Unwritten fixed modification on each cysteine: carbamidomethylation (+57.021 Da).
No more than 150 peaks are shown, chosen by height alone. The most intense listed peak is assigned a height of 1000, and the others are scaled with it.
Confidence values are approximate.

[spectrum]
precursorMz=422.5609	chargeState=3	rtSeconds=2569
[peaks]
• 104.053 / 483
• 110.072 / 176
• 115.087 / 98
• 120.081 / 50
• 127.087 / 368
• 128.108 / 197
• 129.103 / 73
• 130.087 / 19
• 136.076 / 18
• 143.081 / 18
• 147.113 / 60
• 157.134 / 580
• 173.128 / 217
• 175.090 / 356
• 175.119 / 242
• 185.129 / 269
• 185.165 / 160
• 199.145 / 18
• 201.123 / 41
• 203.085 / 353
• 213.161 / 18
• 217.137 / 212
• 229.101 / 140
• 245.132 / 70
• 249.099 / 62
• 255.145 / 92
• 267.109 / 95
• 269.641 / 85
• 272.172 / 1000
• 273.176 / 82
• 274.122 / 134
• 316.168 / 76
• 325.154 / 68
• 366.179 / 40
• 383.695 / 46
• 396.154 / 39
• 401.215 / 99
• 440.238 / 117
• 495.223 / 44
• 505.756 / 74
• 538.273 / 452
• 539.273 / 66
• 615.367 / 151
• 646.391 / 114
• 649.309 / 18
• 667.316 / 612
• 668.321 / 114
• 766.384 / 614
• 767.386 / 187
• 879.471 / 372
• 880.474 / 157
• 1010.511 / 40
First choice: LAAMLVEHEPR (almost certain, 99%)
Error: +0.9 ppm
Matched intensity: 84%
Cleavages seen: 9 of 10
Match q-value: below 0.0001
Order not fixed by the main ion series: L1-A2
Marked peaks: [(104.053, "immonium M"), (110.072, "immonium H"), (115.087, "int(AA-CO)"), (143.081, "int(AA)"), (157.134, "a2"), (175.090, "int(AM-CO)"), (175.119, "y1"), (185.129, "b2"), (185.165, "int(LV-CO)"), (203.085, "int(AM)"), (213.161, "int(LV)"), (217.137, "int(ML-CO)"), (245.132, "int(ML)"), (249.099, "int(EH-H2O)"), (255.145, "y2-NH3"), (267.109, "int(EH)"), (269.641, "y4++"), (272.172, "y2"), (273.176, "y2 M+1"), (274.122, "int(AAM)"), (316.168, "int(AML)"), (325.154, "y5-H2O++"), (366.179, "int(VEH)"), (383.695, "y6++"), (396.154, "int(EHE)"), (401.215, "y3"), (440.238, "y7++"), (495.223, "int(VEHE)"), (505.756, "y8++"), (538.273, "y4"), (539.273, "y4 M+1"), (649.309, "y5-H2O"), (667.316, "y5"), (668.321, "y5 M+1"), (766.384, "y6"), (767.386, "y6 M+1"), (879.471, "y7"), (880.474, "y7 M+1"), (1010.511, "y8")]

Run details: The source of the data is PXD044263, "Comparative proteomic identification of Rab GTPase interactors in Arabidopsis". This one is from Arabidopsis thaliana. Sample details: strain: Col-0; material: roots; treatment: naphthyl acetic acid; dose: 5 µM; time: 3 days after treatment (17 days growth); medium: 0.3x Murashige and Skoog, 1% sucrose, liquid; extract: anti-GFP co-immunoprecipitation of crosslinked microsomes. The sample was digested using trypsin. The mass spectrometer used for acquisition was Q Exactive.